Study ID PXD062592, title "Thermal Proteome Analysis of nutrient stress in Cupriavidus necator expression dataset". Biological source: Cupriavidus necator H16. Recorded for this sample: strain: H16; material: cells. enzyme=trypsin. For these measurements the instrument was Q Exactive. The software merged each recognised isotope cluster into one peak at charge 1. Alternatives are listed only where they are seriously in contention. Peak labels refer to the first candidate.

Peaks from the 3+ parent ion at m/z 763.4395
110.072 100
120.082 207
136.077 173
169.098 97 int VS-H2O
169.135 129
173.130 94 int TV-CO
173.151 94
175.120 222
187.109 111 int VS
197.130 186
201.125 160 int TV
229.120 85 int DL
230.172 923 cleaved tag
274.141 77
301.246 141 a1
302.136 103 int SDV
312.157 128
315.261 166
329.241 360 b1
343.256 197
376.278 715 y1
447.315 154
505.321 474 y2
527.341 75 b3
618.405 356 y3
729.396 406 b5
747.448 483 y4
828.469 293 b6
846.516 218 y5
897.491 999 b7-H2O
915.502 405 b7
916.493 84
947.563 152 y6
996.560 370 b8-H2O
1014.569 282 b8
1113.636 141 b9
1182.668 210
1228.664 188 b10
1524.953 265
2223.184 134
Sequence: (tmt)-VPTSDVSVVDLTVELEK(tmt) (prob. 99%)
Modified residues: a TMT 6/10/11-plex tag on the N-terminus and a TMT 6/10/11-plex tag on K17
Chemical formula: C96[13C]8H176N20[15N]2O34
Calculated mass: 2287.2928 Da
Precursor mass error: +1.7 ppm
Bonds covered: 14 of 16
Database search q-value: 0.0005
Protein: Glyceraldehyde-3-phosphate dehydrogenase (gapA, Q0K700)
Position in protein: 234-250
Measured neutral mass: 2287.297 Da